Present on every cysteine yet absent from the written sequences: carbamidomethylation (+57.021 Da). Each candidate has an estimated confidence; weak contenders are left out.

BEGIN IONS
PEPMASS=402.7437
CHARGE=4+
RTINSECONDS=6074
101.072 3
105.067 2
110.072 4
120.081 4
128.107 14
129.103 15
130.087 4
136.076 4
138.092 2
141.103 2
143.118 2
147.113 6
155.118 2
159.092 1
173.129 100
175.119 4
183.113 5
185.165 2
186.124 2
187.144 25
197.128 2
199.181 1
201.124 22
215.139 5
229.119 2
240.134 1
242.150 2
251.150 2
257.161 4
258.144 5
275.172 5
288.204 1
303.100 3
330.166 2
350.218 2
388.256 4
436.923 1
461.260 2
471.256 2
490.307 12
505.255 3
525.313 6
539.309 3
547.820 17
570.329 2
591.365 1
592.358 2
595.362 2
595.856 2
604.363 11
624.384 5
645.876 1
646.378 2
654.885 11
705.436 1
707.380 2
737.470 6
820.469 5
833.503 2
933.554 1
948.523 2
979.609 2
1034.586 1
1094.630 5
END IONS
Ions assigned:
* 147.11 = y1
* 275.17 = y2
* 138.09 = y2^2
* 388.26 = y3
* 525.31 = y4
* 624.38 = y5
* 737.47 = y6
* 979.61 = y9
* 490.31 = y9^2
* 1094.63 = y10
* 547.82 = y10^2
* 604.36 = y11^2
* 654.89 = y12^2
* 436.92 = y12^3
* 201.12 = b2
* 129.10 = y1-H2O
* 130.09 = y1-NH3
* 257.16 = y2-H2O
* 258.14 = y2-NH3
* 539.31 = y10-NH3^2
* 595.36 = y11-H2O^2
* 595.86 = y11-NH3^2
* 645.88 = y12-H2O^2
* 646.38 = y12-NH3^2
* 183.11 = b2-H2O
* 173.13 = a2
* 186.12 = int(GK)
* 187.14 = int(TL-CO)
* 197.13 = int(TL-H2O)
* 215.14 = int(TL)
* 229.12 = int(LD)
* 242.15 = int(LQ)
* 251.15 = int(HL)
* 330.17 = int(TLD)
* 350.22 = int(LVH)
* 101.07 = imm. Q
* 110.07 = imm. H
Best candidate: SIVTLDGGKLVHLQK, near certain
Modifications: none; Formula: C72H126N20O21; Bond coverage: 11 of 14; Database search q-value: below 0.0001; Neutral mass: 1606.946 Da; Order taken from the database: S1-I2, G7-K9

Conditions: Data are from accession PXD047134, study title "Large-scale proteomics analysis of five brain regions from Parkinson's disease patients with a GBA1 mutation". The origin of the sample is Homo sapiens. Conditions of this sample: material: brain tissue; clinical group: idiopathic Parkinson's disease. Cleaved with trypsin. Fragmentation was carried out by HCD, with Q Exactive HF as the instrument.